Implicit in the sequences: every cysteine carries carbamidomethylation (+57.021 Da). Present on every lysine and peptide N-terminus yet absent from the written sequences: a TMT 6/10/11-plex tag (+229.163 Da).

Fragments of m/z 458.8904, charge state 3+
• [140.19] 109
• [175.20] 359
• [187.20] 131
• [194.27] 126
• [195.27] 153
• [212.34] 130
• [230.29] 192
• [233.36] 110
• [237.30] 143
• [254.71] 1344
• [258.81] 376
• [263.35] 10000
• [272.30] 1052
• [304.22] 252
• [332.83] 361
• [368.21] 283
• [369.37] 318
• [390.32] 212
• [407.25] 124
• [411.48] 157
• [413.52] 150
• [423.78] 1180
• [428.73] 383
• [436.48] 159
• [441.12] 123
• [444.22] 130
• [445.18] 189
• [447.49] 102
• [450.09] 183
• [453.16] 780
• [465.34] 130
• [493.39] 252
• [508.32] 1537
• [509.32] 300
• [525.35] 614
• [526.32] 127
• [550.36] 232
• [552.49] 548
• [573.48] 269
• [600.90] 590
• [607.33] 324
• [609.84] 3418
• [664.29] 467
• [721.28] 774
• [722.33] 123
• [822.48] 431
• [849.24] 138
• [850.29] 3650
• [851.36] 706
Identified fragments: 263.35 y(4)^2; 850.29 b(6); 508.32 y(4)-NH3; 272.30 y(2); 453.16 prec-H2O^3; 721.28 b(5); 851.36 b(6) isotope; 525.35 y(4); 600.90 b(9)^2; 552.49 b(8)^2; 664.29 b(4); 175.20 y(1); 607.33 b(3); 509.32 y(4)-NH3 isotope; 493.39 y(9)^2; 550.36 b(2); 390.32 b(1); 526.32 y(4) isotope; 722.33 b(5) isotope
Candidate sequences:
- CCGGGEPRPR [0.99]
Modified residues: only the fixed ones
Chemical formula: C51[13C]4H92N19[15N]O17S2
Share of listed intensity explained: 67%

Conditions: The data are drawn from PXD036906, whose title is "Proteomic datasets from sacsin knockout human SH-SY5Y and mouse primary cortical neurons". Sample organism: Mus musculus. Proteolysis was carried out with trypsin. Spectra were acquired by CID fragmentation. Low-resolution MS/MS; allow 0.5 m/z on fragment masses.